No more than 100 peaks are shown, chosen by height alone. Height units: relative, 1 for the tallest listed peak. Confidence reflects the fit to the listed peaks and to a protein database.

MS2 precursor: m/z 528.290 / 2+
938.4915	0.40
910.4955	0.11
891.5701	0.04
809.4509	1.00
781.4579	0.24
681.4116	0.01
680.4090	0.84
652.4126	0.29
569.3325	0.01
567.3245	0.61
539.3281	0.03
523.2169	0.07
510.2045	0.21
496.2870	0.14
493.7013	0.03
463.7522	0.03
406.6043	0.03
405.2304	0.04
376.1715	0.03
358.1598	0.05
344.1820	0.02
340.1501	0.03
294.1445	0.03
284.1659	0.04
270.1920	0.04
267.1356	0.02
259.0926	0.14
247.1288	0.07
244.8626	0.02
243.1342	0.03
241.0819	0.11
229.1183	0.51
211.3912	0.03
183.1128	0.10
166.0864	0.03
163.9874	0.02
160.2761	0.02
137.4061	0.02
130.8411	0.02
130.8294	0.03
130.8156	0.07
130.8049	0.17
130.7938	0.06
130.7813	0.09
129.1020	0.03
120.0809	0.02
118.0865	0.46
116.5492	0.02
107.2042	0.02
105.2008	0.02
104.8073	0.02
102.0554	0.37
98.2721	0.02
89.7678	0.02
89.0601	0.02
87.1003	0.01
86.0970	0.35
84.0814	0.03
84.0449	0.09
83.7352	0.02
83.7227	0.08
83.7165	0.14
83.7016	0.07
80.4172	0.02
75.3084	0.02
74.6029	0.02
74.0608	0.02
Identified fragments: {"809.4509": "b7", "680.4090": "b6", "567.3245": "b5", "229.1183": "y2-18", "118.0865": "y1", "938.4915": "b8", "102.0554": "imm E", "86.0970": "imm L/I", "652.4126": "a6", "781.4579": "a7", "496.2870": "b4", "259.0926": "int EE", "241.0819": "int EE-18", "910.4955": "a8", "84.0449": "imm E-18", "247.1288": "y2", "358.1598": "y3-18", "270.1920": "b2", "284.1659": "b5^2", "405.2304": "b7^2", "376.1715": "y3", "539.3281": "a5", "243.1342": "int IE", "681.4116": "b6+i", "87.1003": "imm L/I+i"}
Top candidate: RLPEAIEEV
Certainty: 0.99
Chemical formula: C46H78N12O16 | Calculated monoisotopic mass: 1054.5659 Da | Explained intensity: 77% | Source protein: Glyoxylate reductase/hydroxypyruvate reductase (GRHPR, Q9UBQ7) | Residues: 125-133 | Organism: Homo sapiens | Precursor neutral mass: 1054.565 Da

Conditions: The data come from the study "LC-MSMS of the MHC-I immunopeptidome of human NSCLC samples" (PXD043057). Organism: Homo sapiens. Sample conditions: material: lung tumor tissue; clinical group: non-small cell lung carcinoma; extract: MHC class I immunoprecipitation (W6/32), eluted peptides. Was there a digestion step? No, the peptides were measured without protease treatment. Data acquired on orbitrap.